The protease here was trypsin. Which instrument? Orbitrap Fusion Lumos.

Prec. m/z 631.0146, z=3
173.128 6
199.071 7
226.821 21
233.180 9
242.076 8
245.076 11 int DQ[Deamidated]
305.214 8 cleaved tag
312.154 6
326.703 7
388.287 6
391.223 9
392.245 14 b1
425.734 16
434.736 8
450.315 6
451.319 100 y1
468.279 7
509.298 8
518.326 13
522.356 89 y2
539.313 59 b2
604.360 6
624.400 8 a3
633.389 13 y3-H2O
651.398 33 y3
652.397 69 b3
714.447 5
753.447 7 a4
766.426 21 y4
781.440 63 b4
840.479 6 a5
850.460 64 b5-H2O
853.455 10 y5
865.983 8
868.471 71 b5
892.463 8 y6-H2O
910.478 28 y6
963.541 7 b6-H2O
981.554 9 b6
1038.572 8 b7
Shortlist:
#1 [TMTpro]-SFLESLGSDQ[Deamidated]AK[TMTpro] [0.99]
Modifications: a TMTpro tag on the N-terminus, deamidation on Q10 and a TMTpro tag on K12; Chemical formula: C71[13C]14H137N15[15N]4O28; Calculated monoisotopic mass: 1890.0232 Da; Precursor error: -0.6 ppm; Matched intensity: 82%; Bond coverage: 11 of 11; Precursor neutral mass: 1890.022 Da; Order not fixed by the main ion series: none